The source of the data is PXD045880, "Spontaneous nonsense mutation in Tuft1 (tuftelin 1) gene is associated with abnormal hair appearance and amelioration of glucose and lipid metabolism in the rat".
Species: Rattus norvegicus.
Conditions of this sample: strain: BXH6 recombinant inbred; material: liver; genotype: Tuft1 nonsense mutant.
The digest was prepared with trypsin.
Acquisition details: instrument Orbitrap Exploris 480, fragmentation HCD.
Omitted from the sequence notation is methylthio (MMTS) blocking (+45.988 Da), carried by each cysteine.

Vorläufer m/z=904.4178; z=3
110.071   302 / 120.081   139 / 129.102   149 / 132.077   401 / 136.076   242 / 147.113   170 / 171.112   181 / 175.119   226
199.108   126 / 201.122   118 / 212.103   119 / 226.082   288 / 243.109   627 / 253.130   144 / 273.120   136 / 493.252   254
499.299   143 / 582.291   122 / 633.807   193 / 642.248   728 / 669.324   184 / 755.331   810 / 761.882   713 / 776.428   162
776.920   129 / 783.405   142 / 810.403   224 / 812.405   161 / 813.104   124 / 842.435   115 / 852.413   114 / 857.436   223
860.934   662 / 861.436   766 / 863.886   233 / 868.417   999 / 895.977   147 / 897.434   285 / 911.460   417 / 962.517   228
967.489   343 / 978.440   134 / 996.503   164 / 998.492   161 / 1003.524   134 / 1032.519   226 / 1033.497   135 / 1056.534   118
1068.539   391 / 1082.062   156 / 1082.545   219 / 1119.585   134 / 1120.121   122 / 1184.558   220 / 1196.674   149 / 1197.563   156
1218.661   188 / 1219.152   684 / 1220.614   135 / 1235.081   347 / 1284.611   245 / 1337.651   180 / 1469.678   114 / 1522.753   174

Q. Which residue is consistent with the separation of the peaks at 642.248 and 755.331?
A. The observed gap, 113.083, agrees with the residue mass of leucine or isoleucine (L/I), 113.084.

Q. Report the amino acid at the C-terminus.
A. R, that is, arginine.

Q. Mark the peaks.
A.
y1 175.119
y4 493.252
y5 642.248
y6 755.331
y7 868.417
y8 967.489
y9 1068.539
y10 1197.563
y11 1284.611
y13 1469.678
y17^2 978.440
y21^2 1184.558
y22^2 1235.081
b2 243.109
y11-H2O^2 633.807
b2-NH3 226.082
b16-H2O^2 863.886
internal GL 171.112
internal TV 201.122
internal GQS 273.120
immonium H 110.071
immonium F 120.081
immonium Y 136.076

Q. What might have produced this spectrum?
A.
- NQTGLEIHEGYGQSETVLICGNFR (prob. 0.90)

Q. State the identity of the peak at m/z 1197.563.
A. m/z 1197.563 is identified as y10, representing the last 10 residues (ETVLICGNFR), charge 1+.